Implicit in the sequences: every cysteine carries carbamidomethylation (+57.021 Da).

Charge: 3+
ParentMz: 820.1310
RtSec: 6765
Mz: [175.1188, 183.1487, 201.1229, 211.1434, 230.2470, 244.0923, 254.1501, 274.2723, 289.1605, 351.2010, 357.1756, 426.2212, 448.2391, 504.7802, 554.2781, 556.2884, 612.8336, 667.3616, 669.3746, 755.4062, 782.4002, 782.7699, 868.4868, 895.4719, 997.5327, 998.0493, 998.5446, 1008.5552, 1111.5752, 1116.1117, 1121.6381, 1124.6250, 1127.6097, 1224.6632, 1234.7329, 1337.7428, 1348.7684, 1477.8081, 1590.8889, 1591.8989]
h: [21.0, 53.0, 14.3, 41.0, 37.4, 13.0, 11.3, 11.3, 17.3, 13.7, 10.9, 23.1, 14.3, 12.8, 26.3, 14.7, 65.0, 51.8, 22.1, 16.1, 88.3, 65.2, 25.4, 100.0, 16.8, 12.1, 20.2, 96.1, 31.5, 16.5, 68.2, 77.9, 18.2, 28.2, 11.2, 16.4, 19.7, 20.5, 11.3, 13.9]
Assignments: y1 175.12; int. EN 244.09; int. PGV 254.15; y2 289.16; int. PPGV 351.20; int. LEN 357.18; y3 426.22; y7^2+ 448.24; y8^2+ 504.78; y4 554.28; b11^2+ 612.83; y5 667.36; b12^2+ 669.37; b8 868.49; y7 895.47; y8 1008.56; y9 1121.64; b11 1224.66; y10 1234.73; b12 1337.74; y11 1348.77; y12 1477.81; y13 1590.89; y13 isotope 1591.90
ID: [Acetyl]-IPPGVFSKLENLLLLDLQHNR (prob. 85%); alternatively IPPGVFSK[Acetyl]LENLLLLDLQHNR (prob. 10%)
Molecular formula: C113H184N30O31 | Calculated monoisotopic mass: 2457.3744 Da | Explained intensity: 57% | Protein match: Prolargin (PRELP, P51888) | Position in protein: 186-206 | Species: Homo sapiens | Measured neutral mass: 2457.371 Da

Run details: The material is from Homo sapiens. Sample conditions: material: lung tissue; clinical group: lung adenocarcinoma tumor; method: nanoLC-MS/MS, Q Exactive Plus, data-dependent, label-free. Protease: trypsin. Tandem mass spectra were obtained by HCD.